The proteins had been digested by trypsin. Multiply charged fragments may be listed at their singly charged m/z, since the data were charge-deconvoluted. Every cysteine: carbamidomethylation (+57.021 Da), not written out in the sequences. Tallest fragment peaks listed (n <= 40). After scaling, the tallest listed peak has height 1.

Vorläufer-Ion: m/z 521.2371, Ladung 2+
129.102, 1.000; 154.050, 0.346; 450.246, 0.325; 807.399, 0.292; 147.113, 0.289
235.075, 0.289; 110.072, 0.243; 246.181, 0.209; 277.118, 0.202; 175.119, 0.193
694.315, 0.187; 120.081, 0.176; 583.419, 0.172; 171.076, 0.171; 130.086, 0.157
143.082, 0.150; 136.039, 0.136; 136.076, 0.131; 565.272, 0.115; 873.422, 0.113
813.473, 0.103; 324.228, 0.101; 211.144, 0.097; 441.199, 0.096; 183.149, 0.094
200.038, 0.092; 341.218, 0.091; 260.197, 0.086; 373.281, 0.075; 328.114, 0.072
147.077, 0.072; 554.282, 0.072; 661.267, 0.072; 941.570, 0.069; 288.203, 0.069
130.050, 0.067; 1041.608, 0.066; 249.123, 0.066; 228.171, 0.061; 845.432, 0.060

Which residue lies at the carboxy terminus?
R, that is, arginine.

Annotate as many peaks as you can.
120.081: imm F | 171.076: b(2)-CH4SO | 175.119: y(1) | 235.075: b(2) | 450.246: y(4) | 565.272: y(5) | 694.315: y(6) | 807.399: y(7)

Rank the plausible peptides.
SM(ox)IEDAGFR
Chance of being right: 99%
Runners-up: nothing close

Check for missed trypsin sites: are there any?
No, none.